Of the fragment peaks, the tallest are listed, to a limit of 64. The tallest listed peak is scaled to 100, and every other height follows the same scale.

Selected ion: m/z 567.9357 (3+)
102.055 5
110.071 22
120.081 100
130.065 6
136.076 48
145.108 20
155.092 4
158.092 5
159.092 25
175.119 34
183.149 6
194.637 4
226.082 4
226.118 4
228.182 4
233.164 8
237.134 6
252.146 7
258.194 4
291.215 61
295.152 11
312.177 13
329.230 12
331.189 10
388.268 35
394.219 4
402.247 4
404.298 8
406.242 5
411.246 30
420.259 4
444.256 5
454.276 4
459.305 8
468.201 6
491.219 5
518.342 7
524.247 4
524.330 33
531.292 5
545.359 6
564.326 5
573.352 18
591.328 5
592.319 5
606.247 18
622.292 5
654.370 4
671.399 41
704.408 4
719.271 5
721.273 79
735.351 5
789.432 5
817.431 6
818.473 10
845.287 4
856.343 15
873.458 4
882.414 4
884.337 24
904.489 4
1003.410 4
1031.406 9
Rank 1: (+144.10)-WC(+57.02)DDYFFIVHR [99%]
Modifications: an iTRAQ 4-plex tag on the N-terminus and carbamidomethylation on C2
Formula: C78[13C]3H108N19[15N]O19S
Bond coverage: 10 of 10
Species: Mus musculus
Neutral mass: 1700.785 Da
Ions assigned: 175.119 -> y1; 312.177 -> y2; 411.246 -> y3; 524.330 -> y4; 671.399 -> y5; 818.473 -> y6; 331.189 -> b1; 491.219 -> b2; 606.247 -> b3; 721.273 -> b4; 884.337 -> b5; 1031.406 -> b6; 158.092 -> y1-NH3; 295.152 -> y2-NH3; 394.219 -> y3-NH3; 654.370 -> y5-NH3; 856.343 -> a5; 1003.410 -> a6; 237.134 -> VH internal; 110.071 -> imm(H); 120.081 -> imm(F); 136.076 -> imm(Y); 159.092 -> imm(W); 145.108 -> intact tag

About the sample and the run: The biological source of the sample is Mus musculus. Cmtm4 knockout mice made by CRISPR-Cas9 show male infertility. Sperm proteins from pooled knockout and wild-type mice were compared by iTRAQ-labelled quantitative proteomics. Experimental condition: material: sperm; itraq mix: Cmtm4 knockout and wild type. The protease here was trypsin. The instrument was Q Exactive.